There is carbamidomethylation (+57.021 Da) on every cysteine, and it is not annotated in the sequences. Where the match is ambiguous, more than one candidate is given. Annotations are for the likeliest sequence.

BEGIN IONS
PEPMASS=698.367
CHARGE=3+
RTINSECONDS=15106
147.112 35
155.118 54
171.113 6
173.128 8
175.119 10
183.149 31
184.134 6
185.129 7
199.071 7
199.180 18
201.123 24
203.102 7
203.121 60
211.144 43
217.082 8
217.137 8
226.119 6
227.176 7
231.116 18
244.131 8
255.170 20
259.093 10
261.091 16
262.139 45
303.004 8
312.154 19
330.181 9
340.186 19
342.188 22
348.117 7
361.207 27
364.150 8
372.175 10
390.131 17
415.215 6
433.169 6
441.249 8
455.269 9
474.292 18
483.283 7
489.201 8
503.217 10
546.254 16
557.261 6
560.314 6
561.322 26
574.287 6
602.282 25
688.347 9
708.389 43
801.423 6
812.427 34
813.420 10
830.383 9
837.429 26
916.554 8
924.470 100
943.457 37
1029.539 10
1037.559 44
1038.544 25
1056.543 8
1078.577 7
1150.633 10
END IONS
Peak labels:
| m/z | ion |
|---|---|
| 147.112 | y1 |
| 173.128 | internal LS-CO |
| 183.149 | internal LP-CO |
| 199.071 | internal SE-H2O |
| 199.180 | internal LL-CO |
| 201.123 | internal LS |
| 203.121 | a2 |
| 211.144 | internal LP |
| 217.082 | internal SE |
| 227.176 | internal LL |
| 231.116 | b2 |
| 244.131 | y2-H2O |
| 259.093 | internal EE |
| 261.091 | internal ME |
| 262.139 | y2 |
| 340.186 | internal ELP |
| 361.207 | y3 |
| 364.150 | internal SEF |
| 372.175 | internal EEL |
| 390.131 | internal MEE |
| 415.215 | internal SLVD |
| 455.269 | internal LPLM |
| 474.292 | y4 |
| 489.201 | b4 |
| 503.217 | internal MEEL |
| 561.322 | y5 |
| 574.287 | a5 |
| 602.282 | b5 |
| 708.389 | y6 |
| 812.427 | b7 |
| 837.429 | y7 |
| 924.470 | y8 |
| 943.457 | b8 |
| 1037.559 | y9 |
| 1038.544 | b9-H2O |
| 1056.543 | b9 |
| 1150.633 | y10 |
Peptide call: VMEELPLMLLSEFSLVDK, 0.99
Formula: C95H157N19O29S2; Calculated monoisotopic mass: 2092.0836 Da; Backbone bonds with an ion: 14 of 17

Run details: The analysed material came from Homo sapiens. Sample details: material: cell line; strain: OVKATE. Protein digestion was performed with trypsin. Fragmentation technique: HCD.